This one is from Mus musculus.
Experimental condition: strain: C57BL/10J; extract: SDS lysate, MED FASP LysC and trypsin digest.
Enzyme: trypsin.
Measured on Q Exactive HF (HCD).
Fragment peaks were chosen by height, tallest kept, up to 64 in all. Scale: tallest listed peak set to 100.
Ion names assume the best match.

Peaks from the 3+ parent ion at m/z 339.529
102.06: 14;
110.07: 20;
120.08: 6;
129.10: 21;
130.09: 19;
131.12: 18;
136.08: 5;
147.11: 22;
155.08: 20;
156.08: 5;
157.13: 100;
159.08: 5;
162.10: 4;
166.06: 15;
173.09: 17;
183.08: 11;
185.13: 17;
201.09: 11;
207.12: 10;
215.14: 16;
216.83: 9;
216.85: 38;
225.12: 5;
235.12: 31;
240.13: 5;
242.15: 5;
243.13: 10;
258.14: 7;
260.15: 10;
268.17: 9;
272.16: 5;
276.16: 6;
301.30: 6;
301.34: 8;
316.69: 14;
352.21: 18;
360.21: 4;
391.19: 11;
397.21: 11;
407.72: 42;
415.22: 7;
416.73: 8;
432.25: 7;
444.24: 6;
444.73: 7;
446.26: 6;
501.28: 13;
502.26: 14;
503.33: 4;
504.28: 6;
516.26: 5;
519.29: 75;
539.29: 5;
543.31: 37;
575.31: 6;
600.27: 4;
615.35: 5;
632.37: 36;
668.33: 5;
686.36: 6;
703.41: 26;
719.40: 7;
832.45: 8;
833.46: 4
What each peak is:
147.11 → y1
276.16 → y2
432.25 → y3
519.29 → y4
260.15 → y4++
632.37 → y5
316.69 → y5++
703.41 → y6
352.21 → y6++
832.45 → y7
416.73 → y7++
185.13 → b2
129.10 → y1-H2O
130.09 → y1-NH3
258.14 → y2-H2O
501.28 → y4-H2O
502.26 → y4-NH3
615.35 → y5-NH3
407.72 → y7-H2O++
157.13 → a2
173.09 → int. EA-CO
183.08 → int. EA-H2O
201.09 → int. EA
215.14 → int. LE-CO
225.12 → int. LE-H2O
243.13 → int. LE
272.16 → int. AIS
102.06 → immonium E
Plausible peptides:
#1 ALEAISREK - confident, 99%
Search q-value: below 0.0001; Measured neutral mass: 1015.565 Da